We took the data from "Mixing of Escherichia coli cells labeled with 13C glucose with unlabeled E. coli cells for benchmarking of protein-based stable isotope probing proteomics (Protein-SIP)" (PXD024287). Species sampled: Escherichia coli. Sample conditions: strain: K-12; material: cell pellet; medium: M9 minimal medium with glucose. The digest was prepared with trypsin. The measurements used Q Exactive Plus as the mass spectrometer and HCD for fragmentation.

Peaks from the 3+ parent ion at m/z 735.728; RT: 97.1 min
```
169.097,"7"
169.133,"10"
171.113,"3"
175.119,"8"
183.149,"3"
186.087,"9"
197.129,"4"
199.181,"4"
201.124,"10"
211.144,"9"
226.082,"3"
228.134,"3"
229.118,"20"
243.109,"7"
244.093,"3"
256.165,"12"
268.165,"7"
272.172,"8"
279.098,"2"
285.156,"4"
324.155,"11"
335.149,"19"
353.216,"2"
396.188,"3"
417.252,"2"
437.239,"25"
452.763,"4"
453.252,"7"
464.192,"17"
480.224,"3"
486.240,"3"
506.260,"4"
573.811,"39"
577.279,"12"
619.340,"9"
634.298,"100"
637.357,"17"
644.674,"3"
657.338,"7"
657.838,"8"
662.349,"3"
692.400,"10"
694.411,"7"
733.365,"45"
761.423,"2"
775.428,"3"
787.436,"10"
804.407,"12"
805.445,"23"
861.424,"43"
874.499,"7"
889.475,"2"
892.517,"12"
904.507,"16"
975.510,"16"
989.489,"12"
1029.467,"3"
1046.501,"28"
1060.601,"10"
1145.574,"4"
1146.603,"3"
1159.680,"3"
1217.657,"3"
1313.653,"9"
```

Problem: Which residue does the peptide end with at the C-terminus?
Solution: Arginine, written R.

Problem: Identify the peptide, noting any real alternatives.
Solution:
1) AALPPEISLPAVGQGAVGIEC(+57.02)R (confidence 99%)

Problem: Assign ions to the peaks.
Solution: 169.097 = int. PA; 171.113 = int. AV; 175.119 = y1; 183.149 = int. LP-CO; 186.087 = int. GQ; 201.124 = int. IS; 211.144 = int. LP; 228.134 = int. AVG; 243.109 = int. GQG; 256.165 = b3; 268.165 = int. PAV; 285.156 = int. VGQ; 324.155 = int. PPE; 335.149 = y2; 353.216 = b4; 437.239 = int. LPPE; 464.192 = y3; 486.240 = y9-H2O^2; 577.279 = y4; 634.298 = y5; 637.357 = int. PPEISL; 657.338 = y13^2; 657.838 = y13^2+i; 692.400 = b7; 733.365 = y6; 761.423 = b8-H2O; 804.407 = y7; 861.424 = y8; 874.499 = b9-H2O; 892.517 = b9; 975.510 = y19^2; 989.489 = y9; 1029.467 = y10-NH3; 1046.501 = y10; 1060.601 = b11; 1145.574 = y11; 1159.680 = b12; 1313.653 = y13